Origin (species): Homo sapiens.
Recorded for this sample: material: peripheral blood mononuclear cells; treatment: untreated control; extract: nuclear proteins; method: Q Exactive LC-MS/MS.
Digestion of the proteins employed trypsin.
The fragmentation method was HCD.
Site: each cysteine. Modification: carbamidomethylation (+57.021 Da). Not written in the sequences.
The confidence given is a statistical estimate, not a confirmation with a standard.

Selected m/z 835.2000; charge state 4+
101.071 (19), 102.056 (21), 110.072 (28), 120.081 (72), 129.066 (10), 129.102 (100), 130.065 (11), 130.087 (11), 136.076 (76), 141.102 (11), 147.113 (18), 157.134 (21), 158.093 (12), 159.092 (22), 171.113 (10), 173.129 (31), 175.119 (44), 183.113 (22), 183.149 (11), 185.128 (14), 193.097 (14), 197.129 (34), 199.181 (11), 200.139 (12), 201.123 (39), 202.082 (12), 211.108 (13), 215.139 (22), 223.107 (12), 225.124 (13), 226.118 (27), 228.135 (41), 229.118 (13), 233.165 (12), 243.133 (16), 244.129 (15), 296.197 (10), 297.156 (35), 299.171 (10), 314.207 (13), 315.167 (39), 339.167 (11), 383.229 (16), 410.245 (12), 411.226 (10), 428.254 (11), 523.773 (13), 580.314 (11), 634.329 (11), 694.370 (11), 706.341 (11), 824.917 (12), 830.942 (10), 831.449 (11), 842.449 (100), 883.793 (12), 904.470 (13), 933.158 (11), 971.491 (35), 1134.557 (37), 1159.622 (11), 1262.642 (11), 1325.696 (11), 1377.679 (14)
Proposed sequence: LNSLLFPPARPDQVQGLIDKYEPSGINAQR with an M+1 precursor
Reliability: 90%
Modified residues: none; Chemical formula: C149H238N42O45; Monoisotopic mass: 3335.7626 Da; Share of listed intensity explained: 60%; Protein match: 1-phosphatidylinositol 4,5-bisphosphate phosphodiesterase beta-2 (PLCB2, Q00722); Order not shown by the fragments: L1-N2, L5-F6, P7-Q15, G16-I18, P23-Q29
Marked peaks: 101.071 is Imm-Q | 102.056 is Imm-E | 120.081 is Imm-F | 136.076 is Imm-Y | 158.093 is y1-NH3 | 171.113 is int. GL | 173.129 is int. SL-CO | 175.119 is y1 | 183.113 is int. SL-H2O | 200.139 is a2 | 201.123 is int. SL | 202.082 is int. NS | 211.108 is b2-NH3 | 228.135 is b2 | 229.118 is int. ID | 244.129 is int. DK | 296.197 is int. SLL-H2O | 297.156 is b3-H2O | 299.171 is int. QGL | 314.207 is int. SLL | 315.167 is b3 | 410.245 is b4-H2O | 411.226 is b4-NH3 | 428.254 is b4 | 634.329 is int. PPARPD | 830.942 is y15++ | 831.449 is y15++ isotope | 842.449 is y8 | 883.793 is y24+++ | 971.491 is y9 | 1134.557 is y10 | 1262.642 is y11 | 1377.679 is y12